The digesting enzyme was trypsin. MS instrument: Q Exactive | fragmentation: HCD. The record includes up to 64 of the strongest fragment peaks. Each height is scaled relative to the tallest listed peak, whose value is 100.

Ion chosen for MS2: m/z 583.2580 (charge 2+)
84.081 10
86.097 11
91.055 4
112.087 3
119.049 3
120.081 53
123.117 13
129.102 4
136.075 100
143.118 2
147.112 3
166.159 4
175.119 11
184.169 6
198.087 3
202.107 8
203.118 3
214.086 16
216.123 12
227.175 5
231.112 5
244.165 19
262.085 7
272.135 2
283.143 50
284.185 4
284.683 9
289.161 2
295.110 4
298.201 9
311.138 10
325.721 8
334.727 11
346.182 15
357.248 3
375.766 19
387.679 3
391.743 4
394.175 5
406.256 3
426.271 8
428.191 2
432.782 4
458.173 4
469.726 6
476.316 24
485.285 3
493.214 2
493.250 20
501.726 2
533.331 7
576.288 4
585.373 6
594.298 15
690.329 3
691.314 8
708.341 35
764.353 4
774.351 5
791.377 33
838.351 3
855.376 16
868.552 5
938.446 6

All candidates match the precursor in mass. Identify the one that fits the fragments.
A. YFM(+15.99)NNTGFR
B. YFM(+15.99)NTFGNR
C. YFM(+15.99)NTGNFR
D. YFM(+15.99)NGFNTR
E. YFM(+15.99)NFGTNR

Answer: B

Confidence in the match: 99%
Fragment matches: 112.087 imm R-NH3 | 120.081 imm F | 136.075 imm Y | 175.119 y1 | 262.085 internal M(+15.99)N | 272.135 y2-NH3 | 283.143 a2 | 289.161 y2 | 295.110 internal FM(+15.99) | 311.138 b2 | 346.182 y3 | 394.175 b3-CH4SO | 428.191 y7 2+ | 458.173 b3 | 469.726 y8-CH4SO 2+ | 493.214 y8-NH3 2+ | 493.250 y4 | 501.726 y8 2+ | 576.288 y5-H2O | 594.298 y5 | 690.329 y6-H2O | 691.314 y6-NH3 | 708.341 y6 | 791.377 y7-CH4SO | 838.351 y7-NH3 | 855.376 y7 | 938.446 y8-CH4SO